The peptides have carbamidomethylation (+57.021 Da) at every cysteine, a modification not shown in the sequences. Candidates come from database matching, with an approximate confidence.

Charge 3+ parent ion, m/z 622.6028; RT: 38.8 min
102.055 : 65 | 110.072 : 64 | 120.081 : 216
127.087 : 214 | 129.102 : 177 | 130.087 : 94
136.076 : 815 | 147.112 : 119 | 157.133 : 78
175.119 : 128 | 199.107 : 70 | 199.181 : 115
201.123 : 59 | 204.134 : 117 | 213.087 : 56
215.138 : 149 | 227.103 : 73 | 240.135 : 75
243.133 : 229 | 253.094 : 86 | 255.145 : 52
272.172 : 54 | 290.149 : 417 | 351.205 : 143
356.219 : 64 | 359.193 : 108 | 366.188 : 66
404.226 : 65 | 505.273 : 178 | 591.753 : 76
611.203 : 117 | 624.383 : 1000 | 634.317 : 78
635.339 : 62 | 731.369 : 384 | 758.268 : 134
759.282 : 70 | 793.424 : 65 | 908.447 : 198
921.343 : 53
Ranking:
#1 DHNDEFYVDPETGATR - secure
Modified residues: none
Molecular formula: C79H112N22O31
Error: +0.1 ppm
Intensity explained: 38%
Bond coverage: 9 of 15
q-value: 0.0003
Stretches of unproven order: D1-H2, N3-E5, V8-D9, G13-T15
Fragment assignments: 136.08 = immonium Y; 731.37 = y7; 120.08 = immonium F; 505.27 = y5; 758.27 = b6; 175.12 = y1; 611.20 = b5; 253.09 = b2; 634.32 = y6; 366.19 = y7++; 404.23 = y4; 102.06 = immonium E; 110.07 = immonium H; 921.34 = b7

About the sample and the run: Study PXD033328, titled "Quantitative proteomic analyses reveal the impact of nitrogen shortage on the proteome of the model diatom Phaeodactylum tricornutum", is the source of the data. Sample organism: Phaeodactylum tricornutum. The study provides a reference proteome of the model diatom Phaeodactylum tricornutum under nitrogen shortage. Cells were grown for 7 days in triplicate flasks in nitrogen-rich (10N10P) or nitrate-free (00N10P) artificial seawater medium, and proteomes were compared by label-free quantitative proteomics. Protein digestion was performed with trypsin. Fragmentation: HCD; instrument: Q Exactive HF.